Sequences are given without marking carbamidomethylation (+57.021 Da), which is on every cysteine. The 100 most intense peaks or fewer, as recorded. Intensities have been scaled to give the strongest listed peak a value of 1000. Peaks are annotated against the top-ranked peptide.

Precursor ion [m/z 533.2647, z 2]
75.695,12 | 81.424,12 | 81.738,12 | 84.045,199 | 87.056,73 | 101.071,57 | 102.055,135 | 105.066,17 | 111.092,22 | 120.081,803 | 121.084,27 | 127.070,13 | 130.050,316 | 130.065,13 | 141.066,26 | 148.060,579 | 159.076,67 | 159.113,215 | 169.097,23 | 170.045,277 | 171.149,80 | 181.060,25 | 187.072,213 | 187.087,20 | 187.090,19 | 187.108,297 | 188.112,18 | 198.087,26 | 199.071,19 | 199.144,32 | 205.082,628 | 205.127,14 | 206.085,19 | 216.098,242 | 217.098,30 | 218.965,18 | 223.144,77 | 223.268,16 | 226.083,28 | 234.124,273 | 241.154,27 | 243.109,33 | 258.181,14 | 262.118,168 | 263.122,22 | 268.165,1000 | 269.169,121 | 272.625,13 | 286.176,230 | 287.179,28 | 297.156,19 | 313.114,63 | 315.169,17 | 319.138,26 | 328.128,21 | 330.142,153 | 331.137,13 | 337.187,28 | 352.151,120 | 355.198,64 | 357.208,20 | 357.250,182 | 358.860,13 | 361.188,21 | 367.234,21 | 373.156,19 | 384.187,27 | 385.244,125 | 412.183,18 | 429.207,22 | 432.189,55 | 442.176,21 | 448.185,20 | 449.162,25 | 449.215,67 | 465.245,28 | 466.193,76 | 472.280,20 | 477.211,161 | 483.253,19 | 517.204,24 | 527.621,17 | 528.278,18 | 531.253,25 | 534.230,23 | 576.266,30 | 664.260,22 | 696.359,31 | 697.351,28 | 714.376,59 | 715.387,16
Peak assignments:
84.045: E-H2O immonium
87.056: N immonium
101.071: Q immonium
102.055: E immonium
120.081: F immonium
121.084: F immonium isotope
130.050: y1-H2O
148.060: y1
159.113: a2
169.097: b2-H2O
171.149: int VV-CO
187.072: y2-H2O
187.108: b2
188.112: b2 isotope
198.087: int SQ-H2O
199.144: int VV
205.082: y2
206.085: y2 isotope
216.098: int SQ
234.124: int NF-CO
243.109: int QN
258.181: a3
262.118: int NF
263.122: int NF isotope
268.165: b3-H2O
269.169: b3-H2O isotope
286.176: b3
287.179: b3 isotope
297.156: int VSQ-H2O
315.169: int VSQ
319.138: int NFG
330.142: int SQN
352.151: y3
357.250: a4
367.234: b4-H2O
385.244: b4
429.207: int VSQN
448.185: y4-H2O
449.162: y4-NH3
466.193: y4
472.280: b5
477.211: int SQNF
664.260: y6-NH3
697.351: b7-NH3
714.376: b7
Putative peptide: VSVVSQNFGE
Estimated probability: 99%
Not ruled out: -
Mods: none
Elemental formula: C46H72N12O17
Calculated monoisotopic mass: 1064.5138 Da
Mass error: +0.9 ppm
Explained intensity: 83%
Backbone bonds with an ion: 8 of 9
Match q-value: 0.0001
Protein's organism: Helicobacter pylori
Neutral mass: 1064.515 Da
Residues whose order the peaks leave open: V1-S2

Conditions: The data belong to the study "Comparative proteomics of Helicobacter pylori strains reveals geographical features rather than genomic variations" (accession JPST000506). Conditions of this sample: organism: Helicobacter pylori. The digestion used trypsin.